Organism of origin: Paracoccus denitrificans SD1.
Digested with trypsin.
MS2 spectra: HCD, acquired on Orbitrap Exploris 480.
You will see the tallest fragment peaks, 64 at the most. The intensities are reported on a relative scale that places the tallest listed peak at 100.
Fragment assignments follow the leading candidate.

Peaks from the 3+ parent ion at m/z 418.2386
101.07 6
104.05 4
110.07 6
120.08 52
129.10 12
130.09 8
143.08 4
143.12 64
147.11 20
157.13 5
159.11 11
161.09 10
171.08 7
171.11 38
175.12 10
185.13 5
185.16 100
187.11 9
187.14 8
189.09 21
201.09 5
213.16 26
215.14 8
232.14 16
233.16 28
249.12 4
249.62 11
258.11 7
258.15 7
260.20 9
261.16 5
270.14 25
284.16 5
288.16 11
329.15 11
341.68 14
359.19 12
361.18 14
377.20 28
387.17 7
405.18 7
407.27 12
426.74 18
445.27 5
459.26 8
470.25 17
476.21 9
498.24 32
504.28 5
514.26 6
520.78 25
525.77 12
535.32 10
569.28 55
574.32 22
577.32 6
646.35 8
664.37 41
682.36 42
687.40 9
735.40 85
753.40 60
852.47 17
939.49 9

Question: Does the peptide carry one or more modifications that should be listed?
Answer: No.

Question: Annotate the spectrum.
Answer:
| m/z | ion |
|---|---|
| 175.12 | y1 +R |
| 232.14 | y2 +G |
| 361.18 | y3 +E |
| 498.24 | y4 +H |
| 249.62 | y4^2 |
| 569.28 | y5 +A |
| 682.36 | y6 +L |
| 341.68 | y6^2 |
| 753.40 | y7 +A |
| 377.20 | y7^2 |
| 852.47 | y8 +V |
| 426.74 | y8^2 |
| 939.49 | y9 +S |
| 470.25 | y9^2 |
| 520.78 | y10^2 +T |
| 577.32 | y11^2 +L |
| 213.16 | b2 +VL |
| 185.16 | a2 |
| 157.13 | AL-CO internal |
| 159.11 | SV-CO internal |
| 161.09 | TS-CO internal |
| 171.08 | TS-H2O internal |
| 185.13 | AL internal |
| 187.11 | SV internal |
| 187.14 | LT-CO internal |
| 189.09 | TS internal |
| 215.14 | LT internal |
| 258.15 | SVA internal |
| 270.14 | TSV-H2O internal |
| 288.16 | TSV internal |
| 359.19 | TSVA internal |
| 110.07 | H immonium |

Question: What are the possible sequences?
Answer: VLTSVALAHEGR (99%)
Probably mixed in: VAEQFLK, charge 2, m/z 417.74; its peaks: y1 147.11, b2 171.11, y2 260.20, y3 407.27, y4 535.32, y5 664.37, y6 735.40